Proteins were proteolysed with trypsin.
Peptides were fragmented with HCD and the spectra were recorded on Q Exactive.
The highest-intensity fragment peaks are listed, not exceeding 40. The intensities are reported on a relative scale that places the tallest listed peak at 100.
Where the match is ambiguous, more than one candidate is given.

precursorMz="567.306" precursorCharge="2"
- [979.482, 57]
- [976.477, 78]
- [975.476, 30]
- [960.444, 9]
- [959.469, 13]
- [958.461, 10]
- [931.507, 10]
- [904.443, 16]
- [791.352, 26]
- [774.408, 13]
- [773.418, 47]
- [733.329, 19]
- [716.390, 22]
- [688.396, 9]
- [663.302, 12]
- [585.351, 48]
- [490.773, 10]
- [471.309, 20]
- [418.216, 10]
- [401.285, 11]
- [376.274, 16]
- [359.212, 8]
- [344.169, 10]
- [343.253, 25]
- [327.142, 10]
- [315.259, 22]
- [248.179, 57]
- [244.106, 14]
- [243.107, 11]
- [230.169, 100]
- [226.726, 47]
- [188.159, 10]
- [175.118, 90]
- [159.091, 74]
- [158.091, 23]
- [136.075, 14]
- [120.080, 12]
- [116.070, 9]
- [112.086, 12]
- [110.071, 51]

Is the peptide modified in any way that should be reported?
Yes, modified as follows: a TMT 6/10/11-plex tag on the N-terminus.

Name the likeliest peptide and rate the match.
[+229.1629]-IQNMGWR
Certainty: 99%

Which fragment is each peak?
[(230.169, "tag ion"), (175.118, "y1"), (159.091, "Imm-W"), (585.351, "b3"), (773.418, "b5"), (791.352, "y6"), (343.253, "b1"), (158.091, "y1-NH3"), (315.259, "a1"), (716.390, "b4"), (471.309, "b2"), (244.106, "GW internal"), (959.469, "b6"), (774.408, "b5+i"), (663.302, "y5"), (112.086, "Imm-R-NH3"), (243.107, "QN internal"), (418.216, "y3"), (344.169, "y2-NH3"), (688.396, "a4")]

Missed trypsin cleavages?
None were missed.

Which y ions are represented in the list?
y1, y3, y5 and y6.